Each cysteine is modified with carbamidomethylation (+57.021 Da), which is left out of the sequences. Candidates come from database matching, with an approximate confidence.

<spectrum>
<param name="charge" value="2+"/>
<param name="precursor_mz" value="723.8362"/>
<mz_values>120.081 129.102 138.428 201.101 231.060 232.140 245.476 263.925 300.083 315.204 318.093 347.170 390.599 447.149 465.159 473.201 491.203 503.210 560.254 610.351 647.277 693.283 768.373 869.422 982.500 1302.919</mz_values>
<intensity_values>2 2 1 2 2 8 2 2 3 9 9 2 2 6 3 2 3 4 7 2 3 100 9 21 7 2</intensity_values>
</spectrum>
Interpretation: DDSFITGHNIDGR
Assignment confidence: very strong
Lower-ranked matches: -
PTMs: none | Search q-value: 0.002 | Source protein: Fatty acid synthase (LOC113498344, A0A7E5W0P0) | Species: Trichoplusia ni | Observed mass: 1445.658 Da | Residues whose order the peaks leave open: G7-I10, G12-R13
Identified fragments: 120.081 [immonium F], 231.060 [b2], 232.140 [y2], 300.083 [b3-H2O], 318.093 [b3], 347.170 [y3], 447.149 [b4-H2O], 465.159 [b4], 768.373 [y7], 869.422 [y8], 982.500 [y9]

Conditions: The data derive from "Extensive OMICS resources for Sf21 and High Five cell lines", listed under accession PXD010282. The study covers Spodoptera frugiperda and Trichoplusia ni. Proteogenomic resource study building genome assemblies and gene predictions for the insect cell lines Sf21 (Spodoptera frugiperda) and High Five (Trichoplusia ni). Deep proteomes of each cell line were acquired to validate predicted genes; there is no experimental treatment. Recorded for this sample: strain: High Five; material: cells; extract: tryptic peptides, high pH reversed-phase prefractionated; method: MaxQuant Andromeda peak list, HCD FTMS. Cleavage enzyme: trypsin. Note that fragments of known charge are reported as if singly charged.